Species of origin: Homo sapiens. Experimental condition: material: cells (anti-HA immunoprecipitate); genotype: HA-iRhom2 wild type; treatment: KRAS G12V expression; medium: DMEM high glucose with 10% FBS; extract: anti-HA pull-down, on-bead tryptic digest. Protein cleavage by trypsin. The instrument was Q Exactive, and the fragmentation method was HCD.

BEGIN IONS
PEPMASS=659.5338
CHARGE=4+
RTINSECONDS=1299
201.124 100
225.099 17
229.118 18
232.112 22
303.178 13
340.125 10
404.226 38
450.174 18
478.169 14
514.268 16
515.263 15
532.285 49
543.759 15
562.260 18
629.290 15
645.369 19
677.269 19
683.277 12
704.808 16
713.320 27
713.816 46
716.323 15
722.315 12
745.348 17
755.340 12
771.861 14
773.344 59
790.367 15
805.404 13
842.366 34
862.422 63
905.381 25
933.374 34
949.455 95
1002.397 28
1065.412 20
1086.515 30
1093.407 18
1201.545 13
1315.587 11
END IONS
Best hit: DLERDSGC(cam)C(cam)VQNDHSGC(cam)IQTQR (confidence 99%)
Monoisotopic mass: 2634.0969 Da | Precursor mass error: +3.5 ppm | Matched intensity: 80% | Cleavages seen: 17 of 21 | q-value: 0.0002 | Protein: Inactive rhomboid protein 2 (RHBDF2, Q6PJF5) | Protein's organism: Homo sapiens
Assigned peaks: 201.12 [a2]; 225.10 [int HS]; 229.12 [b2]; 303.18 [y2]; 340.13 [int DHS]; 404.23 [y3]; 514.27 [b4]; 515.26 [y4-NH3]; 532.29 [y4]; 543.76 [y9^2]; 629.29 [b5]; 645.37 [y5]; 713.32 [y12-H2O^2]; 713.82 [y12-NH3^2]; 716.32 [b6]; 745.35 [a7]; 755.34 [b7-H2O]; 771.86 [y13^2]; 773.34 [b7]; 805.40 [y6]; 862.42 [y7]; 905.38 [a8]; 933.37 [b8]; 949.46 [y8]; 1065.41 [a9]; 1086.52 [y9]; 1093.41 [b9]; 1201.55 [y10]; 1315.59 [y11]